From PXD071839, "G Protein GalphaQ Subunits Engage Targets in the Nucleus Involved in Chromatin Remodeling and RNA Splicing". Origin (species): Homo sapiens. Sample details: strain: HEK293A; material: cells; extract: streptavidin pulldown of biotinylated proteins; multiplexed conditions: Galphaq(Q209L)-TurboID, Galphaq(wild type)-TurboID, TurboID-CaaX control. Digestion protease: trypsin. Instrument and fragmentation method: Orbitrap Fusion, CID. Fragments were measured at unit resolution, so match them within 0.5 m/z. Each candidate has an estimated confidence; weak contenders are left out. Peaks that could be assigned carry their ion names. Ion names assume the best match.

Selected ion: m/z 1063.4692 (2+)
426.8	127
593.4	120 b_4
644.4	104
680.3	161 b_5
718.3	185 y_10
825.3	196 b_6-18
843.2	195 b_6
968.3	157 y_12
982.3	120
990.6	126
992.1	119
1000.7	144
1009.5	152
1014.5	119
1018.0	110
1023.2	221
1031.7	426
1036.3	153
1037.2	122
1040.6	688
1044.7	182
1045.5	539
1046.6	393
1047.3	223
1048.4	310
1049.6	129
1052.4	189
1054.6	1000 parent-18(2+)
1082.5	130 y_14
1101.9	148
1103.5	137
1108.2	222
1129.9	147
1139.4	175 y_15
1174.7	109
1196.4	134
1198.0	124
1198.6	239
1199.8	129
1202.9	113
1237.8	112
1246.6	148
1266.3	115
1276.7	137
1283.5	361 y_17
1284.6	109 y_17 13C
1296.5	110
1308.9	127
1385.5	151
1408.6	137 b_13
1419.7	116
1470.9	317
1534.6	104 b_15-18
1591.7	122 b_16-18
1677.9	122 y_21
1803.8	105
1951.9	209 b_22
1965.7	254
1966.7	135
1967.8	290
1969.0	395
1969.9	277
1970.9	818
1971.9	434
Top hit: [+304.2071]-SGGSSYGSGGGSYGSGGGGGGGR
Estimated probability: 0.90
Chemical formula: C78[13C]7H129N27[15N]2O35
Error: -6.7 ppm
Matched intensity: 25%
Order not fixed by the main ion series: S1-G2, G3-S4, G7-S8, S12-Y13, G14-G22